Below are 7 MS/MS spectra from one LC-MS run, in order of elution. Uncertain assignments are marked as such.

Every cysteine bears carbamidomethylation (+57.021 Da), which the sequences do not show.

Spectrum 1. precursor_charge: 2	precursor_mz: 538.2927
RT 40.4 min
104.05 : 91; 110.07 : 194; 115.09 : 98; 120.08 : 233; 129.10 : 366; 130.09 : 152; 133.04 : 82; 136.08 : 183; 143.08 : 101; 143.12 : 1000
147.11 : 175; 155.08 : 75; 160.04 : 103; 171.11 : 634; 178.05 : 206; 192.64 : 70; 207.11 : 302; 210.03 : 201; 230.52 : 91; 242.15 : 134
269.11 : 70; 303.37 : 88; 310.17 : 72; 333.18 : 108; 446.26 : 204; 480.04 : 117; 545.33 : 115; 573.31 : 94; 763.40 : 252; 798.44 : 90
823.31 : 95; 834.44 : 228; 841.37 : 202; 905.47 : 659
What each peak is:
m/z 147.11: y1
m/z 333.18: y3
m/z 446.26: y4
m/z 545.33: y5
m/z 763.40: y7
m/z 834.44: y8
m/z 905.47: y9
m/z 171.11: b2
m/z 242.15: b3
m/z 129.10: y1-H2O
m/z 130.09: y1-NH3
m/z 143.12: a2
m/z 115.09: internal-AA-CO
m/z 143.08: internal-AA
m/z 104.05: M immonium
ID: AVAASMVLADK
Confidence: 0.99
Mods: none
Monoisotopic mass: 1074.5743 Da
Error: -3.2 ppm
Share of listed intensity explained: 63%
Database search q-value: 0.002

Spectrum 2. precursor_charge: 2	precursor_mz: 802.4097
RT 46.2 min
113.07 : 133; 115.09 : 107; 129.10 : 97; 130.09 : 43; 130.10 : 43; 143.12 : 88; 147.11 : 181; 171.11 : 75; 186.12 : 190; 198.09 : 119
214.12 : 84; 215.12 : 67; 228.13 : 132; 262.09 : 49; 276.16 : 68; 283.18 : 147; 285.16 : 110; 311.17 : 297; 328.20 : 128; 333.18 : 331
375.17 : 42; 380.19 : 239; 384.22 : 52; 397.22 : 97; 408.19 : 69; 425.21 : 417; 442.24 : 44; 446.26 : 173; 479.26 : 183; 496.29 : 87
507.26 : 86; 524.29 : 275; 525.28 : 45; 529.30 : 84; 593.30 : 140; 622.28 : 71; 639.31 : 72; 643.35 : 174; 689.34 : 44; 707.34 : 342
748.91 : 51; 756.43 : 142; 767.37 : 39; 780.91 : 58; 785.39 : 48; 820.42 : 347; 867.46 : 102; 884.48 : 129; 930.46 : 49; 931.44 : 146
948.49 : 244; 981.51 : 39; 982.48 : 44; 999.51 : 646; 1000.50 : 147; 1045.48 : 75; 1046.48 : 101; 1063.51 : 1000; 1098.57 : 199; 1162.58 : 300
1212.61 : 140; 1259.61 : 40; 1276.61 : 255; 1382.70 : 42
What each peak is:
m/z 147.11: y1
m/z 276.16: y2
m/z 333.18: y3
m/z 446.26: y4
m/z 593.30: y5
m/z 707.34: y6
m/z 820.42: y7
m/z 948.49: y8
m/z 1063.51: y9
m/z 1162.58: y10
m/z 1276.61: y11
m/z 215.12: b2
m/z 328.20: b3
m/z 442.24: b4
m/z 129.10: y1-H2O
m/z 130.09: y1-NH3
m/z 529.30: y5-CH4SO
m/z 643.35: y6-CH4SO
m/z 689.34: y6-H2O
m/z 756.43: y7-CH4SO
m/z 884.48: y8-CH4SO
m/z 930.46: y8-H2O
m/z 931.44: y8-NH3
m/z 999.51: y9-CH4SO
m/z 1045.48: y9-H2O
m/z 1046.48: y9-NH3
m/z 1259.61: y11-NH3
m/z 198.09: b2-NH3
m/z 311.17: b3-NH3
m/z 425.21: b4-NH3
m/z 524.29: b5-NH3
m/z 639.31: b6-NH3
m/z 767.37: b7-NH3
m/z 130.10: a1
m/z 143.12: internal-GL-CO
m/z 171.11: internal-GL
m/z 186.12: internal-NV-CO
m/z 214.12: internal-NV
m/z 228.13: internal-LN
m/z 262.09: internal-NM(ox)
m/z 285.16: internal-GLN
m/z 375.17: internal-LNM(ox)
m/z 384.22: internal-GLNV
ID: R(cit)GLNVDQLNM(ox)LGEK
Confidence: 0.90
Mods: citrullination on R1 and oxidation on M10
Monoisotopic mass: 1602.8036 Da
Error: +0.8 ppm
Share of listed intensity explained: 78%
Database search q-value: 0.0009

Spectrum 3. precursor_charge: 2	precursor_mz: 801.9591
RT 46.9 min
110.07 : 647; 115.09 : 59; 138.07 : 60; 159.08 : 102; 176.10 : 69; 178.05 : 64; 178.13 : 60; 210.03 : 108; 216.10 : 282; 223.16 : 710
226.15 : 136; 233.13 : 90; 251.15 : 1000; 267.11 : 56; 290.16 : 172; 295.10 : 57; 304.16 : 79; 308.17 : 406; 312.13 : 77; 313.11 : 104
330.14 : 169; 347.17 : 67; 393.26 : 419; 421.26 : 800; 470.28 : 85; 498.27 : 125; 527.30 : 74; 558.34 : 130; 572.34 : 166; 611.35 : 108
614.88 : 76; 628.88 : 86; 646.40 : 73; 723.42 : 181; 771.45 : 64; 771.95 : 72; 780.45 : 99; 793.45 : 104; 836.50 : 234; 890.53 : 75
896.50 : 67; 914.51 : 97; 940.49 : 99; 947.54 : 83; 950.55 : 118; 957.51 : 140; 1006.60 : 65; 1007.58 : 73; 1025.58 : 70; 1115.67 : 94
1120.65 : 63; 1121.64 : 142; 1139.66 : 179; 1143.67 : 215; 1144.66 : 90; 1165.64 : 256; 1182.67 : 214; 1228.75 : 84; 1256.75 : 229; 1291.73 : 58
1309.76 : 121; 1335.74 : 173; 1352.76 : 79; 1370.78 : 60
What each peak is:
m/z 176.10: y1
m/z 233.13: y2
m/z 347.17: y3
m/z 957.51: y9
m/z 1182.67: y11
m/z 1352.76: y13
m/z 251.15: b2
m/z 308.17: b3
m/z 421.26: b4
m/z 646.40: b6
m/z 890.53: b8
m/z 947.54: b9
m/z 1143.67: b11
m/z 572.34: b11^2
m/z 1256.75: b12
m/z 628.88: b12^2
m/z 1370.78: b13
m/z 159.08: y1-NH3
m/z 216.10: y2-NH3
m/z 330.14: y3-NH3
m/z 940.49: y9-NH3
m/z 1165.64: y11-NH3
m/z 1335.74: y13-NH3
m/z 290.16: b3-H2O
m/z 223.16: a2
m/z 393.26: a4
m/z 1115.67: a11
m/z 793.45: precursor-NH3^2
m/z 226.15: internal-PK
m/z 470.28: internal-PKPF
m/z 498.27: internal-PFGPV
m/z 527.30: internal-PKPFG
m/z 611.35: internal-PFGPVI
m/z 110.07: H immonium
ID: HLGIPKPFGPVINGR(cit)
Confidence: 0.90
Mods: citrullination on R15
Monoisotopic mass: 1601.9042 Da
Error: -0.3 ppm
Share of listed intensity explained: 73%
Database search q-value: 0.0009

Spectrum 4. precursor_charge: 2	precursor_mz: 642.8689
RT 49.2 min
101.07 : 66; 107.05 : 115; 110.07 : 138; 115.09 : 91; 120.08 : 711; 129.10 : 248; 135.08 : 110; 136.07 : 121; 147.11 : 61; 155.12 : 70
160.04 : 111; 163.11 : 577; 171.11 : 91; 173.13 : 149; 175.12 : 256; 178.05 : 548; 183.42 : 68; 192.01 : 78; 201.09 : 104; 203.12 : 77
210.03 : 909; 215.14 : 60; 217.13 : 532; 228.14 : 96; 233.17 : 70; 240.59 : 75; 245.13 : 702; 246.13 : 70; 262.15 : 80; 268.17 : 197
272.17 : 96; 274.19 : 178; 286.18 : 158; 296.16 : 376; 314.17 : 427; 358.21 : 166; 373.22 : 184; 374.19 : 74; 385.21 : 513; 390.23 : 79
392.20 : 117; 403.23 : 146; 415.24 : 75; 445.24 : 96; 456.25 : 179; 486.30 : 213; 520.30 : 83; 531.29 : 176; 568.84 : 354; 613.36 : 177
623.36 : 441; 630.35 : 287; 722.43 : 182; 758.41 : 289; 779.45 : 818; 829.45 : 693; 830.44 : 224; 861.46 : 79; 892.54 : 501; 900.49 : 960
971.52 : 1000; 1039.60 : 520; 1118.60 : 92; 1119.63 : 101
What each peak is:
m/z 175.12: y1
m/z 272.17: y2
m/z 373.22: y3
m/z 486.30: y4
m/z 623.36: y5
m/z 722.43: y6
m/z 779.45: y7
m/z 390.23: y7^2
m/z 892.54: y8
m/z 1039.60: y9
m/z 520.30: y9^2
m/z 568.84: y10^2
m/z 245.13: b2
m/z 392.20: b3
m/z 1119.63: y10-NH3
m/z 374.19: b3-H2O
m/z 217.13: a2
m/z 358.21: internal-PFL
m/z 110.07: H immonium
m/z 120.08: F immonium
ID: FPFLGVHITPR picked at isotope +1
Confidence: 0.80
Next best: FPFLGVHLTPR picked at isotope +1 (confidence 0.15)
The sequence fits with Ile and with Leu.

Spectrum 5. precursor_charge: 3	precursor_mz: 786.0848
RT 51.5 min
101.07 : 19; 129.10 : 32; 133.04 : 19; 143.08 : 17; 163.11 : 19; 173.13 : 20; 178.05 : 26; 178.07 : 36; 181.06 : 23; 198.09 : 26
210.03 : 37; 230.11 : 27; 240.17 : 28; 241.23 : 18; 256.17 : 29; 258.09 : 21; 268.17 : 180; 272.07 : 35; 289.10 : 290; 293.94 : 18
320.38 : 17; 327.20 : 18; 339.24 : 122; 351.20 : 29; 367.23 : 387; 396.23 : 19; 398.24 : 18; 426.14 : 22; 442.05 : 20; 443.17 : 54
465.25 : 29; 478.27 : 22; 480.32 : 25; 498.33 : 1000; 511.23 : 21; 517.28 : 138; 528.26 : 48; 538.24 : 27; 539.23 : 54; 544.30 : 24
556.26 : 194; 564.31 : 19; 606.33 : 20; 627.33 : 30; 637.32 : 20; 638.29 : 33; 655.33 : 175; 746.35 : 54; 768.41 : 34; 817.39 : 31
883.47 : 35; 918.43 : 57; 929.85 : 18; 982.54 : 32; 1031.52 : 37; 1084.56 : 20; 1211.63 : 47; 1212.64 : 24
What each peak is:
m/z 517.28: y4
m/z 746.35: y7
m/z 817.39: y8
m/z 918.43: y9
m/z 1031.52: y10
m/z 143.08: b2
m/z 256.17: b3
m/z 327.20: b4
m/z 398.24: b5
m/z 883.47: b9
m/z 982.54: b10
m/z 1211.63: b12
m/z 606.33: b12^2
m/z 129.10: y1-H2O
m/z 101.07: Q immonium
m/z 133.04: C(cam) immonium
ID: AAIAAKPEMVTQILTAGGDPCIK picked at isotope +1
Confidence: 0.90
Mods: only the fixed ones
Monoisotopic mass: 2354.2338 Da
Share of listed intensity explained: 15%
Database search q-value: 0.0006

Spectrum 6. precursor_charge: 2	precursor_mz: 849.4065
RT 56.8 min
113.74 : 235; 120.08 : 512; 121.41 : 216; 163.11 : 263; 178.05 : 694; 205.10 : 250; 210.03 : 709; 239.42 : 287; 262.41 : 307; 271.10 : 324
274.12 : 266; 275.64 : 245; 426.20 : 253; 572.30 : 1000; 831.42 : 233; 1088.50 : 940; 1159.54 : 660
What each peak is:
m/z 831.42: y7
m/z 1088.50: y9
m/z 1159.54: y10
m/z 205.10: b2
m/z 274.12: b3-H2O
m/z 120.08: F immonium
ID: GFSFVAPCLLNDDNK picked at isotope +1
Confidence: 0.90
Mods: only the fixed ones
Monoisotopic mass: 1695.7927 Da
Share of listed intensity explained: 39%
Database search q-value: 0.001

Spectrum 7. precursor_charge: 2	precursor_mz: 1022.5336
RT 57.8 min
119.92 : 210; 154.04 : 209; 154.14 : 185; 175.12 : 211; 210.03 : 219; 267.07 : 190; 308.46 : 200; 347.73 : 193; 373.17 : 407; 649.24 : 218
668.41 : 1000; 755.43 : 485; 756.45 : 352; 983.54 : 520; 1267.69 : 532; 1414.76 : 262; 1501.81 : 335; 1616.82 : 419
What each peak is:
m/z 175.12: y1
m/z 668.41: y6
m/z 755.43: y7
m/z 983.54: y9
m/z 1267.69: y12
m/z 1414.76: y13
m/z 1501.81: y14
m/z 1616.82: y15
m/z 373.17: internal-SGLD
ID: GISGLDSFGNLEVSPPVTVR
Confidence: 0.90
Mods: none
Monoisotopic mass: 2043.0637 Da
Error: -5.4 ppm
Share of listed intensity explained: 68%
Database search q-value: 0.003

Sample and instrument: Digest: trypsin. Acquisition: HCD on Q Exactive.